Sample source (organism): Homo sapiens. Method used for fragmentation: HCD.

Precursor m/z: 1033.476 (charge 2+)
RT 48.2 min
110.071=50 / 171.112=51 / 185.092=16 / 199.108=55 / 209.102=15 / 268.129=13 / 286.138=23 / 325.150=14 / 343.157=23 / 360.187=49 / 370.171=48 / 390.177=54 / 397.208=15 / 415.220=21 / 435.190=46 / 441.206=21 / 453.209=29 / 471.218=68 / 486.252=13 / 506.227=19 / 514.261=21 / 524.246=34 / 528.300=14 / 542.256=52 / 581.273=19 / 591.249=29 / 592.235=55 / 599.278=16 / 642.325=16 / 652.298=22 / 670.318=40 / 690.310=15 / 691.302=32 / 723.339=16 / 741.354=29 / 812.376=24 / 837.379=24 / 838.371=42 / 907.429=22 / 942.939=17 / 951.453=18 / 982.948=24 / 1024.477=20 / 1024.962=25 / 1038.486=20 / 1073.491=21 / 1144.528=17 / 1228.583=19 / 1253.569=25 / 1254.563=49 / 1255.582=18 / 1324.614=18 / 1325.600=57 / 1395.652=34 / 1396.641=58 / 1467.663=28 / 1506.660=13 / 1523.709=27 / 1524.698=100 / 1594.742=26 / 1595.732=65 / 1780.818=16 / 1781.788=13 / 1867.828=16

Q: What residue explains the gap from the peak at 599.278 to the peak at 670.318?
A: The difference is 71.040, which corresponds to alanine (A), residue mass 71.037.

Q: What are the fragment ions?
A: {"110.071": "Imm-H", "171.112": "a2", "185.092": "int(PS)", "199.108": "b2", "209.102": "int(HA)", "268.129": "b3-H2O", "286.138": "b3", "325.150": "b4-H2O", "343.157": "b4", "370.171": "int(PSGQ)", "390.177": "y3", "441.206": "int(PSGQA)", "453.209": "b5-H2O", "471.218": "b5", "514.261": "a6", "524.246": "b6-H2O", "542.256": "b6", "581.273": "b7-H2O", "592.235": "y5", "599.278": "b7", "652.298": "b8-H2O", "670.318": "b8", "690.310": "y13-NH3 2+", "691.302": "y6", "723.339": "b9-H2O", "741.354": "b9", "812.376": "b10", "838.371": "y7", "907.429": "b19 2+", "942.939": "b20 2+", "951.453": "y8", "982.948": "y20 2+", "1024.477": "precursor-H2O 2+", "1024.962": "precursor-NH3 2+", "1038.486": "y9", "1228.583": "b14", "1254.563": "y11", "1325.600": "y12", "1396.641": "y13", "1467.663": "y14", "1524.698": "y15", "1595.732": "y16", "1780.818": "y18", "1867.828": "y19"}

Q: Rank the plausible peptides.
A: TPSGQAGAAASESLFVSN(deam)HAY
Confidence: very strong

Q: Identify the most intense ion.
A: Identity of m/z 1524.698: y15 - the last 15 residues (GAAASESLFVSNHAY), charge 1+.